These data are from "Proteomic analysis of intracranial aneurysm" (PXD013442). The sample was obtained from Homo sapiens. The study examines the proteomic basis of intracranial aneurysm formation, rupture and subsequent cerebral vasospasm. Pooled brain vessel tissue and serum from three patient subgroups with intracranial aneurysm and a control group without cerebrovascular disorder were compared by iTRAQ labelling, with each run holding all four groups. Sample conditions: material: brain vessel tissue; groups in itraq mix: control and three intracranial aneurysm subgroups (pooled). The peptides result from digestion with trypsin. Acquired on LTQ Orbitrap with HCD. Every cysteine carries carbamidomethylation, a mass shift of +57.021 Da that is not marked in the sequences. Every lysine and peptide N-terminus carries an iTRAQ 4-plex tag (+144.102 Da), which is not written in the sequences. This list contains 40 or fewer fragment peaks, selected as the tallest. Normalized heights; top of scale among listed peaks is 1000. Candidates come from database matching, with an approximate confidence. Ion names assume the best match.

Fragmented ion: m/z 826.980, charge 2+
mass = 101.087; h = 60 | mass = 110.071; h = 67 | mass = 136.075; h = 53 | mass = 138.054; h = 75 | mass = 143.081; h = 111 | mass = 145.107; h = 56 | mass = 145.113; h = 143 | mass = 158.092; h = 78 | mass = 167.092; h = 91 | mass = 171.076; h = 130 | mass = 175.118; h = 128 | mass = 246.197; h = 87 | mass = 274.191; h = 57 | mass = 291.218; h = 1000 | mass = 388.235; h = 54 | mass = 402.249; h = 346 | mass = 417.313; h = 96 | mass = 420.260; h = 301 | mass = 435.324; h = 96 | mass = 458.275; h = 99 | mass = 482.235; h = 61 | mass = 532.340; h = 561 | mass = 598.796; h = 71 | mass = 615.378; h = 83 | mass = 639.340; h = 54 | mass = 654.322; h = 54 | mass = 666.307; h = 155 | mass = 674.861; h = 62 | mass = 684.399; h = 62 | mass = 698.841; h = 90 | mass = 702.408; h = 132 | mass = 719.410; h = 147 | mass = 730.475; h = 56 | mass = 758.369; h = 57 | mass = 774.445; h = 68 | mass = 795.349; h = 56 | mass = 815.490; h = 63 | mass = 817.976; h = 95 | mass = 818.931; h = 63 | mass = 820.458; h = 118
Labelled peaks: y1 (291.218), b2 (532.340), y2-H2O (402.249), y2 (420.260), y5 (719.410), b4-H2O (702.408), y6 (820.458), y7-H2O²⁺ (458.275), b1 (417.313), p-H2O²⁺ (817.976), b3-H2O (615.378), b5-H2O (815.490), y1-NH3 (274.191)
Peptide candidates:
1. KDTSITGELEK: 99%
PTMs: only the fixed ones
Elemental formula: C63[13C]9H125N16[15N]3O24
Calculated monoisotopic mass: 1651.9358 Da
Backbone bonds with an ion: 6 of 10
Protein: Myosin-11 (MYH11, P35749)
Protein's organism: Homo sapiens